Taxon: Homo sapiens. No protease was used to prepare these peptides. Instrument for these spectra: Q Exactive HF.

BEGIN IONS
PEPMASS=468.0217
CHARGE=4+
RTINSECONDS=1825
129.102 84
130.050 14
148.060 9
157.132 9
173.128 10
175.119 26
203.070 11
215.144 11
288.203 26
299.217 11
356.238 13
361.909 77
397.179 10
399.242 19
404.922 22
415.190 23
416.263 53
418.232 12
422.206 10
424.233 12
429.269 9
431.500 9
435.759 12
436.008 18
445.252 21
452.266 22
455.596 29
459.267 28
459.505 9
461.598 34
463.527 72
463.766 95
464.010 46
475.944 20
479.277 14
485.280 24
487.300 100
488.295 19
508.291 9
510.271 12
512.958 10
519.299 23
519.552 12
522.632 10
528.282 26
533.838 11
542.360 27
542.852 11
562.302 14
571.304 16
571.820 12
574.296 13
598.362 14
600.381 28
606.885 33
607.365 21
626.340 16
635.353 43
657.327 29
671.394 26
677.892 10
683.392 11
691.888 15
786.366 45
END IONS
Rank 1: ERELEEARKKLAQIR 99%
Modified residues: none | Chemical formula: C79H141N27O25 | Precursor error: -0.8 ppm | Matched intensity: 63% | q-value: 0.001 | Neutral mass: 1868.058 Da
Explained peaks: y4 = 487.30; precursor-NH3^4 = 463.77; y9^3 = 361.91; precursor-H2O^4 = 463.53; y3 = 416.26; b6 = 786.37; b10^2 = 635.35; b11^3 = 461.60; y10^2 = 606.89; b5 = 657.33; y5 = 600.38; y9^2 = 542.36; b4 = 528.28; y1 = 175.12; y2 = 288.20; y11^2 = 671.39; b12^3 = 485.28; b3 = 415.19; y10^3 = 404.92; y3-NH3 = 399.24; y14^4 13C = 436.01; b9^2 = 571.30; b10-H2O^2 = 626.34; b11^2 = 691.89; b9-H2O^2 = 562.30; y10-NH3^2 = 598.36; b4-H2O = 510.27; y14^4 = 435.76; y9-NH3^2 = 533.84; b3-H2O = 397.18